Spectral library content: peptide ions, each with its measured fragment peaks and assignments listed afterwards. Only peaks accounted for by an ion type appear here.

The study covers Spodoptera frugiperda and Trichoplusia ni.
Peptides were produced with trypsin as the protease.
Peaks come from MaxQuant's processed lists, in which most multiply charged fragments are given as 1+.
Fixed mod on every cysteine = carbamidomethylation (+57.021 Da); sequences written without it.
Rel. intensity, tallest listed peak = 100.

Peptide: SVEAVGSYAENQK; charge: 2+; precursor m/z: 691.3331
mz:159.113 i:53 assignment:a2,
mz:187.108 i:41 assignment:b2,
mz:201.086 i:17 assignment:int. EA,
mz:316.153 i:36 assignment:b3,
mz:387.190 i:30 assignment:b4,
mz:389.214 i:10 assignment:y3,
mz:589.300 i:10 assignment:y5,
mz:752.356 i:8 assignment:y6,
mz:839.381 i:7 assignment:y7,
mz:896.409 i:100 assignment:y8,
mz:995.492 i:36 assignment:y9,
mz:1066.516 i:16 assignment:y10,
mz:1195.547 i:18 assignment:y11
Assignment confidence: secure, 99%

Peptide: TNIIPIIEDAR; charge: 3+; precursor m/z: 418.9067
mz:158.092 i:6 assignment:y1-NH3,
mz:175.119 i:100 assignment:y1,
mz:216.098 i:33 assignment:b2,
mz:246.156 i:71 assignment:y2,
mz:302.156 i:7 assignment:y5(2+),
mz:329.183 i:46 assignment:b3,
mz:361.183 i:10 assignment:y3,
mz:442.265 i:19 assignment:b4,
mz:490.227 i:54 assignment:y4,
mz:603.312 i:46 assignment:y5
Assignment confidence: secure, 99%

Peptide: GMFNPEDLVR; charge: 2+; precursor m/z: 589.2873
mz:120.081 i:17 assignment:immonium F,
mz:161.075 i:7 assignment:a2,
mz:175.119 i:4 assignment:y1,
mz:189.070 i:6 assignment:b2,
mz:234.124 i:3 assignment:int. FN-CO,
mz:262.119 i:11 assignment:int. FN,
mz:274.188 i:2 assignment:y2,
mz:318.131 i:2 assignment:b3-H2O,
mz:336.139 i:3 assignment:b3,
mz:342.130 i:1 assignment:int. PED,
mz:387.272 i:5 assignment:y3,
mz:421.722 i:1 assignment:y7(2+),
mz:455.214 i:1 assignment:int. PEDL,
mz:502.299 i:6 assignment:y4,
mz:613.333 i:2 assignment:y5-H2O,
mz:631.342 i:5 assignment:y5,
mz:710.386 i:2 assignment:y6-H2O,
mz:711.371 i:2 assignment:y6-NH3,
mz:728.395 i:100 assignment:y6,
mz:825.412 i:3 assignment:y7-NH3,
mz:842.438 i:25 assignment:y7,
mz:972.482 i:1 assignment:y8-NH3,
mz:989.507 i:18 assignment:y8
Assignment confidence: secure, 99%

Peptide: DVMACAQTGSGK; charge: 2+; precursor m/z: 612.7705
mz:133.044 i:4 assignment:immonium C(cam),
mz:187.108 i:100 assignment:a2,
mz:215.103 i:45 assignment:b2,
mz:301.152 i:10 assignment:int. AQT,
mz:346.143 i:8 assignment:b3,
mz:348.188 i:7 assignment:y4,
mz:449.234 i:24 assignment:y5,
mz:560.266 i:7 assignment:y6-NH3,
mz:577.298 i:6 assignment:y6,
mz:648.331 i:23 assignment:y7,
mz:808.361 i:52 assignment:y8,
mz:879.403 i:72 assignment:y9,
mz:1010.445 i:29 assignment:y10
Assignment confidence: secure, 99%